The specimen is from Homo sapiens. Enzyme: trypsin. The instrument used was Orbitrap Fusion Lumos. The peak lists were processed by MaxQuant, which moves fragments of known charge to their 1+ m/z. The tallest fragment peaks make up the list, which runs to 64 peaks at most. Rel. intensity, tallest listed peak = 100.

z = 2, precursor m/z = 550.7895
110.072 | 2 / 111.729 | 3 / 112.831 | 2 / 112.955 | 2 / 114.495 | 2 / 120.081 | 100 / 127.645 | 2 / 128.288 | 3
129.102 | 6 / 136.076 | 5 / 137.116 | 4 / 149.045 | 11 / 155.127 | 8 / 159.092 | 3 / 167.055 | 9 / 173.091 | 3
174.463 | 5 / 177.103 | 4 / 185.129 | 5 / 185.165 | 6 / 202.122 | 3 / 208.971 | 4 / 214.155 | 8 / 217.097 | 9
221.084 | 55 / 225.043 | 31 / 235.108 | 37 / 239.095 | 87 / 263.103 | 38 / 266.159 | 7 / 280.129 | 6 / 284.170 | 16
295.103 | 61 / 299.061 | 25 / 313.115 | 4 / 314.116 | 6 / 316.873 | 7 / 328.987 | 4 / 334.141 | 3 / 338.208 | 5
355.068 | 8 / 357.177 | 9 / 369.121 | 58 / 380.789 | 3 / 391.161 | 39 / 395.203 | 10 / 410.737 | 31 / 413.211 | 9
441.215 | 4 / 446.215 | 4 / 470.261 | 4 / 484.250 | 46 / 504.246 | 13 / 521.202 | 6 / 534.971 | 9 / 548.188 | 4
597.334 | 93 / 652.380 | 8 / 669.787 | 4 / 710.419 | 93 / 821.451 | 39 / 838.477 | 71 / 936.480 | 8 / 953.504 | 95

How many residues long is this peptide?
Length: 9 residues.

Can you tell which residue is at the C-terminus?
Lysine, symbol K.

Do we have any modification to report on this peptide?
Yes, specifically a heavy SILAC label on K9.

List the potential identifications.
FDQLLAEEK[Label:13C(6)15N(2)] (0.99)

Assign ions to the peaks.
| m/z | ion |
|---|---|
| 120.081 | imm(F) |
| 953.504 | y8 |
| 597.334 | y5 |
| 710.419 | y6 |
| 838.477 | y7 |
| 484.250 | y4 |
| 391.161 | b3 |
| 821.451 | y7-NH3 |
| 263.103 | b2 |
| 235.108 | a2 |
| 410.737 | y7-H2O 2+ |
| 284.170 | y2 |
| 504.246 | b4 |
| 395.203 | y3-H2O |
| 413.211 | y3 |
| 357.177 | DQL internal |
| 936.480 | y8-NH3 |
| 155.127 | y1 |
| 266.159 | y2-H2O |
| 185.129 | LA internal |
| 470.261 | DQLL internal |
| 137.116 | y1-H2O |

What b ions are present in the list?
b2, b3 and b4.

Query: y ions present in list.
y1, y2, y3, y4, y5, y6, y7 and y8.

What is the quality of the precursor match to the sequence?
From the calculated m/z, 550.7893, an error of +0.3 ppm follows.

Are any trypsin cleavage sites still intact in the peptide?
No missed cleavages.